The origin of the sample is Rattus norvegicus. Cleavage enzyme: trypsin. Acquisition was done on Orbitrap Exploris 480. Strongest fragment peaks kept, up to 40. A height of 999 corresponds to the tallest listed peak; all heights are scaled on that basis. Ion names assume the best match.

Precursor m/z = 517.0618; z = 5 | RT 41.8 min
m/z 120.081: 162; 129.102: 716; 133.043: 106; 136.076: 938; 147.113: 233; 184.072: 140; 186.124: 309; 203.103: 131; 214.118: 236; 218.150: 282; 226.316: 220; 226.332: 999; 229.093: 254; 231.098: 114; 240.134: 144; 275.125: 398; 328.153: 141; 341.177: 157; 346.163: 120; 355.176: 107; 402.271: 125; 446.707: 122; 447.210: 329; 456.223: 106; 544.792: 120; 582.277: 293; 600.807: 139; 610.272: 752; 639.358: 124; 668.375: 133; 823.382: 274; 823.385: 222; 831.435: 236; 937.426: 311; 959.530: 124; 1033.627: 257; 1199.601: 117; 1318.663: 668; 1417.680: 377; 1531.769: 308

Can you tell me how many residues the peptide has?
Residue count: 22.

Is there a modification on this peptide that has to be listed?
No, nothing to report.

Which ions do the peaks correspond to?
147.113 [y1]; 218.150 [y2]; 402.271 [y4]; 668.375 [y6]; 831.435 [y7]; 959.530 [y8]; 544.792 [y9^2+]; 1318.663 [y11]; 1531.769 [y13]; 275.125 [b2]; 346.163 [b3]; 447.210 [b4]; 610.272 [b5]; 355.176 [b6^2+]; 823.385 [b7]; 937.426 [b8]; 129.102 [y1-H2O]; 1199.601 [y10-H2O]; 328.153 [b3-H2O]; 582.277 [a5]; 186.124 [int VN-CO]; 203.103 [int TE-CO]; 214.118 [int VN]; 229.093 [int NN]; 231.098 [int TE]; 456.223 [int NNLN]; 136.076 [imm Y]

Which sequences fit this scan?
{"HHATYVNNLNVTEEKYHEALAK": "99%"}

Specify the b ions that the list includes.
b2, b3, b4, b5, b6, b7 and b8.

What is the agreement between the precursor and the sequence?
Computed m/z 517.0617, giving +0.2 ppm error.